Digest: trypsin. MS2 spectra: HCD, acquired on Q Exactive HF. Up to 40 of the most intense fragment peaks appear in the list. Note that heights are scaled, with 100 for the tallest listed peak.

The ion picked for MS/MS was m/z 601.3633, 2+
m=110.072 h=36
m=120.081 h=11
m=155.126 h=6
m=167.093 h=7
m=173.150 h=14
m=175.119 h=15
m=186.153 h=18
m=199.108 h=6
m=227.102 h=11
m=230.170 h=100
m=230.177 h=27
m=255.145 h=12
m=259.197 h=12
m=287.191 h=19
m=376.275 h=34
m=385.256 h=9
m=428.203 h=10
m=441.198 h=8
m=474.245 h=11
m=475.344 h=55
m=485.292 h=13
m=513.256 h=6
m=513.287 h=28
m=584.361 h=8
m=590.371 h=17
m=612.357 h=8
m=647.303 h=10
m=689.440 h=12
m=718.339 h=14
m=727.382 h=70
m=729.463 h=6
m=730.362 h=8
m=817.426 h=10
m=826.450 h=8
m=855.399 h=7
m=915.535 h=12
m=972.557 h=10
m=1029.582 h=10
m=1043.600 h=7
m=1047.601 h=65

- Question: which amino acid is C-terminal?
  K = lysine.

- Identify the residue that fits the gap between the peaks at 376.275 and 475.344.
  That is a gap of 99.069, so it matches valine (V) (residue mass 99.068).

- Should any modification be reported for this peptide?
  Yes, the peptide is modified: a TMT 6/10/11-plex tag on the N-terminus and a TMT 6/10/11-plex tag on K7.

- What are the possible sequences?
  * (+229.16)-GPEVDVK(+229.16)	98%

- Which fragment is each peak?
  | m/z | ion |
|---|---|
| 376.275 | y1 +K(+229.16) |
| 475.344 | y2 +V |
| 590.371 | y3 +D |
| 689.440 | y4 +V |
| 915.535 | y6 +PE |
| 287.191 | b1 +(+229.16)-G |
| 513.287 | b3 +PE |
| 612.357 | b4 +V |
| 727.382 | b5 +D |
| 826.450 | b6 +V |
| 259.197 | a1 |
| 485.292 | a3 |
| 584.361 | a4 |
| 441.198 | internal-PEVD |
| 230.170 | tag ion |